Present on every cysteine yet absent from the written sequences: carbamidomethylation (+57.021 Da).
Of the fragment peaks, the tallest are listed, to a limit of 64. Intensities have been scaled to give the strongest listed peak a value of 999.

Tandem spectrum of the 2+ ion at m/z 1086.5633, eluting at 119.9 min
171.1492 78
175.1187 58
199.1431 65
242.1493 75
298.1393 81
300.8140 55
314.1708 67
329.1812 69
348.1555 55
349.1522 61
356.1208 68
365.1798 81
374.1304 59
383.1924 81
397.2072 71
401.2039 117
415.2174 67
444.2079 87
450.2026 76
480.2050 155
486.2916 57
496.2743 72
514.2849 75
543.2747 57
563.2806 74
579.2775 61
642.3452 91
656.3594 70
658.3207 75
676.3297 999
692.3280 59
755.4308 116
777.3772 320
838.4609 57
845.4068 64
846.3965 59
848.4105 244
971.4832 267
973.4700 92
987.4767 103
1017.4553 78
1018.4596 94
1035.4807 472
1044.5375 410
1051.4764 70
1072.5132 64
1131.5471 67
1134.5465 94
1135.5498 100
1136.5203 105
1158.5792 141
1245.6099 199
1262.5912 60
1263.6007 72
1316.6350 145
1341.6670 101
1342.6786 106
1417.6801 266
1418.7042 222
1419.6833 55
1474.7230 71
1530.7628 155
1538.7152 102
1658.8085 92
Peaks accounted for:
- y(2) +W(diox)K, 365.1798
- y(3) +D, 480.2050
- y(4) +V, 579.2775
- y(5) +P, 676.3297
- y(6) +T, 777.3772
- y(7) +A, 848.4105
- y(9) +PV, 1044.5375
- y(10) +N, 1158.5792
- y(11) +S, 1245.6099
- y(12) +A, 1316.6350
- y(13) +T, 1417.6801
- y(14) +L, 1530.7628
- y(15) +Q, 1658.8085
- y(18)(2+) +DSL, 987.4767
- b(2) +VV, 199.1431
- b(3) +D, 314.1708
- b(4) +S, 401.2039
- b(5) +L, 514.2849
- b(6) +Q, 642.3452
- b(7) +L, 755.4308
- y(2)-NH3, 348.1555
- y(5)-H2O, 658.3207
- b(4)-H2O, 383.1924
- b(5)-H2O, 496.2743
- b(8)-H2O, 838.4609
- a(2), 171.1492
- a(5), 486.2916
- int(LQ), 242.1493
- int(SLQ), 329.1812
- int(VDSL), 415.2174
- int(DSLQ), 444.2079
Match: VVDSLQLTASNPVATPVDW(diox)K, fairly confident, 90%
Modifications: dioxidation on W19
Formula: C96H154N24O33
Theoretical neutral mass: 2171.1110 Da
Intensity explained: 59%
Species: Rattus norvegicus
Observed mass: 2171.112 Da
Order taken from the database: P12-V13, W19-K20

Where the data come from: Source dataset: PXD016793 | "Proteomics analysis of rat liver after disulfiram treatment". The sample material stems from Rattus norvegicus. Recorded for this sample: strain: Sprague-Dawley; material: liver; treatment: none (standard diet alone); dose: 0 mg/kg body weight; medium: standard diet; time: 12 weeks. Peptides were produced with trypsin as the protease. MS instrument: Q Exactive | fragmentation: HCD.